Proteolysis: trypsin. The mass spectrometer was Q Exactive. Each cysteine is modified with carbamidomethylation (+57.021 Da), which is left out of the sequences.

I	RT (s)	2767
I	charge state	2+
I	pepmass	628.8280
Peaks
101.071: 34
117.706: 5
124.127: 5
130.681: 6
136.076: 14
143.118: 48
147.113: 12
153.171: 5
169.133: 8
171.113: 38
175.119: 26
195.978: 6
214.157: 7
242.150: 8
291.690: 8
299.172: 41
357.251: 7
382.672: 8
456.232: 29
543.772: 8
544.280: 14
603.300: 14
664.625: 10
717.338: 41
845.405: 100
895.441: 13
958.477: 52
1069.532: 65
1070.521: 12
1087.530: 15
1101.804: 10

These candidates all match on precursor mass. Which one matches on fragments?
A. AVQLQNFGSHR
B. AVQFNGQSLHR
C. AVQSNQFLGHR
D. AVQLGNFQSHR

Choice A, AVQLQNFGSHR. Tally of matched b and y ions: 9 for A, 5 for B, 5 for C and 6 for D.

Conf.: 99%
Fragment annotation: 101.071 -> immonium Q, 143.118 -> a2, 171.113 -> b2, 175.119 -> y1, 214.157 -> internal QL-CO, 242.150 -> internal QL, 299.172 -> b3, 456.232 -> y4, 543.772 -> y9^2, 603.300 -> y5, 717.338 -> y6, 845.405 -> y7, 958.477 -> y8, 1069.532 -> y9-NH3